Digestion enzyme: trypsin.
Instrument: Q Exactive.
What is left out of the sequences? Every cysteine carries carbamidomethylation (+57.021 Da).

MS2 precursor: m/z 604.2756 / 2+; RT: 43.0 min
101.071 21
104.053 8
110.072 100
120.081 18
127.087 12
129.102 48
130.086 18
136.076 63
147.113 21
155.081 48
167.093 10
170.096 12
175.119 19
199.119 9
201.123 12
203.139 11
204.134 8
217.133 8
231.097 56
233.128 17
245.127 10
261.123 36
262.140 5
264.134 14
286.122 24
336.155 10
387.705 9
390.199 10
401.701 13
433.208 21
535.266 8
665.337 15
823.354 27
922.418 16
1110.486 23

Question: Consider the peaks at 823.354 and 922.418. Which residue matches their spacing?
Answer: They sit 99.064 apart, and that matches valine (V) (residue mass 99.068).

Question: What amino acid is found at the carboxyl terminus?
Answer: That is arginine (R).

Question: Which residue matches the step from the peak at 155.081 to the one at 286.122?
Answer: Gap 131.041: methionine (M), residue mass 131.040.

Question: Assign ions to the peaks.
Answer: immonium Q (101.071); immonium M (104.053); a_2 (127.087); b_2 (155.081); y_1 (175.119); b_3 (286.122); y_4 (535.266); y_6 (823.354); y_7 (922.418); y_9 (1110.486)

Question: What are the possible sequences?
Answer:
1. PGMVCQLSCR	99%

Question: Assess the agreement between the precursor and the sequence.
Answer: The expected m/z is 604.2727, making the error +4.9 ppm.

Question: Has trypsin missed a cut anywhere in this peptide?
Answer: None.